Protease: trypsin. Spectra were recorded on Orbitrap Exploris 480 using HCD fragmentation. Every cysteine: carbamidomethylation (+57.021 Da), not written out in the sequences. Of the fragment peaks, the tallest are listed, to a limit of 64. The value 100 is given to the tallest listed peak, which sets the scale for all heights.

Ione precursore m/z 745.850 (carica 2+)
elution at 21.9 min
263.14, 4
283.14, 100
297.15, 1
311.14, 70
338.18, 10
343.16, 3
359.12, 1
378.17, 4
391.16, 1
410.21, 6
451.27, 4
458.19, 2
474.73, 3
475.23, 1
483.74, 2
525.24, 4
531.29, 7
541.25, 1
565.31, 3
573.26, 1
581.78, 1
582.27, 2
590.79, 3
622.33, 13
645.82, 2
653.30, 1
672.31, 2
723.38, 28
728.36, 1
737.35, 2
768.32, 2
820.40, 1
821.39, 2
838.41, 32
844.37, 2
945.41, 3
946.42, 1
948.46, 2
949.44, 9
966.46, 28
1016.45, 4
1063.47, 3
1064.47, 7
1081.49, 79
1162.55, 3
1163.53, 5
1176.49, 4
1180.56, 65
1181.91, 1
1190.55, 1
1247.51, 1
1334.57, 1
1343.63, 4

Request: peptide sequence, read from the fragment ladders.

Precursor m/z 745.850, charge 2+, neutral mass 1489.685 Da.

Here is the y series, read from the C-terminus and starting from water plus a proton (19.018):
y2 338.18: +319.16 = possibly R + Y (order not shown)
y3 451.27: +113.09 = L/I
y4 565.31: +114.04 = N
y5 622.33: +57.02 = G
y6 723.38: +101.05 = T
y7 838.41: +115.03 = D
y8 966.46: +128.05 = Q
y9 1081.49: +115.03 = D
y10 1180.56: +99.07 = V
y11 1343.63: +163.07 = Y
Mass difference, last y ion to MH+: 147.06 = F

Starting from a proton (1.007), the b series reads from the N-terminus:
b2 311.14: +310.13 = possibly F + Y (order not shown)
b3 410.21: +99.07 = V
b4 525.24: +115.03 = D
b5 653.30: +128.06 = Q
b6 768.32: +115.02 = D

Sequence with mass gaps: FYVDQDTGNL<319.16>. L stands for leucine or isoleucine, which have the same mass.

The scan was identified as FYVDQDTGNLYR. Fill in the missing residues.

Gap 319.16 -> YR (319.164)
The peptide's calculated mass is 1489.684 Da.

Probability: 99%
Marked peaks: {"YV internal": 263.14, "a2": 283.14, "b2": 311.14, "y2": 338.18, "VDQ internal": 343.16, "DQD internal": 359.12, "YVD internal": 378.17, "b3": 410.21, "y3": 451.27, "VDQD internal": 458.19, "y8-H2O²⁺": 474.73, "y8-NH3²⁺": 475.23, "y8²⁺": 483.74, "b4": 525.24, "y9²⁺": 541.25, "y4": 565.31, "y10-H2O²⁺": 581.78, "y10-NH3²⁺": 582.27, "y10²⁺": 590.79, "y5": 622.33, "b5": 653.30, "y11²⁺": 672.31, "y6": 723.38, "b6": 768.32, "y7-H2O": 820.40, "y7-NH3": 821.39, "y7": 838.41, "y8-H2O": 948.46, "y8-NH3": 949.44, "y8": 966.46, "y9-H2O": 1063.47, "y9-NH3": 1064.47, "y9": 1081.49, "y10-H2O": 1162.55, "y10-NH3": 1163.53, "y10": 1180.56, "y11": 1343.63}